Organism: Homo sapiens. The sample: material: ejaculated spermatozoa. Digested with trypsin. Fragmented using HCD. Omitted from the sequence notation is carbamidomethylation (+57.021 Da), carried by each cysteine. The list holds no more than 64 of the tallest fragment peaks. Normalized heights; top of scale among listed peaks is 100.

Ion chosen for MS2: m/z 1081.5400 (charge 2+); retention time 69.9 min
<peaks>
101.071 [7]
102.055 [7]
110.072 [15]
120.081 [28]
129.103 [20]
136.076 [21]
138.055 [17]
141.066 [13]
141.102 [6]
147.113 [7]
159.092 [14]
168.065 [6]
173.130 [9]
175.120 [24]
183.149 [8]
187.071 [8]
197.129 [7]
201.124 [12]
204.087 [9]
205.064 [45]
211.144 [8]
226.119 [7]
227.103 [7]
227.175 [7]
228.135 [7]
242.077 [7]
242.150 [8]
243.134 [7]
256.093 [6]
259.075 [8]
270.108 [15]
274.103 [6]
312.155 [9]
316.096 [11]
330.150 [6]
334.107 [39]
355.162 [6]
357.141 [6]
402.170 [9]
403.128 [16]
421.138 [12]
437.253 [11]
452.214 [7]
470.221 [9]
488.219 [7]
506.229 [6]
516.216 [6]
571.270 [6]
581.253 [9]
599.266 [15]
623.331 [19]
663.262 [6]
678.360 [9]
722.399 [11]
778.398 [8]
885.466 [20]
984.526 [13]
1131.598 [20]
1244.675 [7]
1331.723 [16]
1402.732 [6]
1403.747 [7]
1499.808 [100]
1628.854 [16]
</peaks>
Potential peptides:
  M[Oxidation]GESLEPASLFVYVWYVR | confident
Mods: oxidation on M1; Molecular formula: C102H148N22O28S; Precursor mass error: +4.6 ppm; Share of listed intensity explained: 70%; Bonds covered: 15 of 17; Measured neutral mass: 2161.065 Da
Interpreted peaks: 175.12 -> y1 | 437.25 -> y3 | 623.33 -> y4 | 722.40 -> y5 | 885.47 -> y6 | 984.53 -> y7 | 1131.60 -> y8 | 1244.68 -> y9 | 1331.72 -> y10 | 1402.73 -> y11 | 1499.81 -> y12 | 1628.85 -> y13 | 205.06 -> b2 | 334.11 -> b3 | 421.14 -> b4 | 663.26 -> b6 | 141.07 -> b2-CH4SO | 270.11 -> b3-CH4SO | 316.10 -> b3-H2O | 357.14 -> b4-CH4SO | 403.13 -> b4-H2O | 516.22 -> b5-H2O | 599.27 -> b6-CH4SO | 173.13 -> int. SL-CO | 187.07 -> int. GE | 201.12 -> int. SL | 227.10 -> int. EP | 243.13 -> int. LE | 256.09 -> int. GES-H2O | 274.10 -> int. GES | 102.06 -> immonium E | 120.08 -> immonium F | 136.08 -> immonium Y | 159.09 -> immonium W | 1403.75 -> y11 iso1